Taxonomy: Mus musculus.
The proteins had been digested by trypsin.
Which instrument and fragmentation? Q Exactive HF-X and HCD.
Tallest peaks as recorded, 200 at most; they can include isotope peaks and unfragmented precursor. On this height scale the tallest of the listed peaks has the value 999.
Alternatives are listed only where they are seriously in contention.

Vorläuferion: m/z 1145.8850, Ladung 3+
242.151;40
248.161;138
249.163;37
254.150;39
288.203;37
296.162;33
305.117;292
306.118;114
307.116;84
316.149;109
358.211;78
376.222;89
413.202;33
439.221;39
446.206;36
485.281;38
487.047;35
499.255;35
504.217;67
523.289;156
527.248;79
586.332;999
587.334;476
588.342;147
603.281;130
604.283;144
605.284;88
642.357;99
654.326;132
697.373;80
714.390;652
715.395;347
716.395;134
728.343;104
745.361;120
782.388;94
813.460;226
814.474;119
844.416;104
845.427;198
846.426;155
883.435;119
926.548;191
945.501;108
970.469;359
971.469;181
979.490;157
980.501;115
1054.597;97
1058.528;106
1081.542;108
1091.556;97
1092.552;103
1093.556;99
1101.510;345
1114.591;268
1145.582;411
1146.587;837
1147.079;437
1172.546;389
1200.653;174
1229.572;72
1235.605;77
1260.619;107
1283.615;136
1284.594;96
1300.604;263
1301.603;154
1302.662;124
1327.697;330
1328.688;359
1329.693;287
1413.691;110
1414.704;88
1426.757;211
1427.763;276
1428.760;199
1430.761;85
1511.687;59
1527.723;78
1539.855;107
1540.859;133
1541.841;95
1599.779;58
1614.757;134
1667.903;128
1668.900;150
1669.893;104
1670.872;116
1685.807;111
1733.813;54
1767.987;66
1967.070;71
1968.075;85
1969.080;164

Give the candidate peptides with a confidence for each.
SEVPDSLNGPLGPSEASIASNLQAMSTQMFQTK
P(correct): 0.99
Alternatives: none found

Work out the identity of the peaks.
y10 1172.546
y8 970.469
y9 1101.510
y11 1300.604
y8 isotope 971.469
y4 523.289
y11 isotope 1301.603
y2 248.161
y14 1614.757
y5 654.326
y7 883.435
y15 1685.807
y12 1413.691
b3 316.149
y24-NH3^2 1260.619
b7 728.343
y6 782.388
y3 376.222
y12 isotope 1414.704
internal PDSLN 527.248
y3-H2O 358.211
y13 1527.723
b18-NH3 1733.813
y2 isotope 249.163
b4 413.202